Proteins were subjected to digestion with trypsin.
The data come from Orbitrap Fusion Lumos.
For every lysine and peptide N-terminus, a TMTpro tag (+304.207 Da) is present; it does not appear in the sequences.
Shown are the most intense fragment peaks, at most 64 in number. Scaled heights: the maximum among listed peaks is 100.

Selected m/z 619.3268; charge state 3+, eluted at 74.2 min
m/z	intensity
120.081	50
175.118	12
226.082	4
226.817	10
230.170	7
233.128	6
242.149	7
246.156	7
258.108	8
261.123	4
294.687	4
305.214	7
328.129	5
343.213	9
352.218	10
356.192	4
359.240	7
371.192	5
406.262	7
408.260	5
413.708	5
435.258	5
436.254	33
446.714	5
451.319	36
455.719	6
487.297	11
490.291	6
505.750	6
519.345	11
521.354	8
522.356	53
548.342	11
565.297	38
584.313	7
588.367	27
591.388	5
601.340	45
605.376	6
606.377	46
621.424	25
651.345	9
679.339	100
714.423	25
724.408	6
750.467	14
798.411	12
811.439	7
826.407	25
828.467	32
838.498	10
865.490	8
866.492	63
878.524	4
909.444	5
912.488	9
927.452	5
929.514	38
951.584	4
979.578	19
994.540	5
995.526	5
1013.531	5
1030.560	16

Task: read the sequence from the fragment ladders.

With a charge of 3+, the precursor at m/z 619.3268 amounts to 1854.959 Da as a neutral molecule.

From the C-terminus, the y series, with water plus one proton (19.018) as its origin:
y1 175.118: +156.100 = R
y2 246.156: +71.038 = A
y3 359.240: +113.084 = L/I
y4 487.297: +128.057 = Q
y5 601.340: +114.043 = N
y6 714.423: +113.083 = L/I
y7 828.467: +114.044 = N
y8 929.514: +101.047 = T
y9 1030.560: +101.046 = T
Between the last y ion and the whole peptide (MH+): 825.41 = a gap (residues unknown)

The b ladder begins at 1.007 (a proton) and is read from the N-terminus:
b1 436.254: +435.247 = M with the terminal +304.21
b2 565.297: +129.043 = E
b3 679.339: +114.042 = N
b4 826.407: +147.068 = F
b5 927.452: +101.045 = T

For the matched peptide, MENFTTNLNQLAR, the calculated mass is 1854.958 Da. Telling L from I takes more than these masses.

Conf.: 0.99
Explained peaks:
| m/z | ion |
|---|---|
| 679.339 | b3+ |
| 120.081 | imm(F) |
| 601.340 | y5+ |
| 929.514 | y8+ |
| 565.297 | b2+ |
| 436.254 | b1+ |
| 828.467 | y7+ |
| 714.423 | y6+ |
| 826.407 | b4+ |
| 1030.560 | y9+ |
| 175.118 | y1+ |
| 798.411 | a4+ |
| 487.297 | y4+ |
| 912.488 | y8-NH3+ |
| 651.345 | a3+ |
| 242.149 | internal QL |
| 305.214 | whole tag |
| 584.313 | y5-NH3+ |
| 359.240 | y3+ |
| 246.156 | y2+ |
| 811.439 | y7-NH3+ |
| 909.444 | b5-H2O+ |
| 927.452 | b5+ |
| 1013.531 | y9-NH3+ |
| 408.260 | a1+ |
| 356.192 | internal LNQ |
Probably mixed in: TLSPYLQEVAK (3+, m/z 619.70): y1+ 451.319, b2+ 519.345, y2+ 522.356, b3+ 606.377, y3+ 621.424, y4+ 750.467, b5+ 866.492, y5+ 878.524, b6+ 979.578